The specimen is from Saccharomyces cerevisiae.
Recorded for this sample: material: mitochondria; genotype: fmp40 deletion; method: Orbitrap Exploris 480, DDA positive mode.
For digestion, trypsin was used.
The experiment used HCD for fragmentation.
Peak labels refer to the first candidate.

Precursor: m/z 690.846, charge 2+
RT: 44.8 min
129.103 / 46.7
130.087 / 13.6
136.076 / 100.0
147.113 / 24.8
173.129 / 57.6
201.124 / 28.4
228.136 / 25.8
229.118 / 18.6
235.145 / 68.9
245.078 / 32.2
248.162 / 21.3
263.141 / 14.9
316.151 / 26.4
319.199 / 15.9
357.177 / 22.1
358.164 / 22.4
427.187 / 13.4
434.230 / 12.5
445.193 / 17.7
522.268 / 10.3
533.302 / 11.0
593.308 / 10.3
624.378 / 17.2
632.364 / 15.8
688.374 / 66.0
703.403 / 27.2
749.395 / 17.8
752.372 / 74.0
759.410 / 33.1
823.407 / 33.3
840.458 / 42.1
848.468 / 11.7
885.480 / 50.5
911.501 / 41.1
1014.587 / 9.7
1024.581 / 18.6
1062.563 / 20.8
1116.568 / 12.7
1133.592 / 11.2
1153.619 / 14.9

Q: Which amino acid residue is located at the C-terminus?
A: The residue is lysine (K).

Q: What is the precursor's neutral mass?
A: By the relation M = (m/z − 1.00728) × 2, M is 1379.677 Da.

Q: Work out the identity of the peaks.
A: y1 +K (147.11), y2 +T (248.16), y6 (752.37), y7 +A (823.41), b2 +SL (201.12), b3 +D (316.15), b4 +E (445.19), y1-H2O (129.10), y1-NH3 (130.09), y6-CH4SO (688.37), y7-CH4SO (759.41), y10-CH4SO (1116.57), b4-H2O (427.19), a2 (173.13), internal LDE (358.16)

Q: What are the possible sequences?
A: SLDELAPLM[+15.9949]M[+15.9949]TK [high]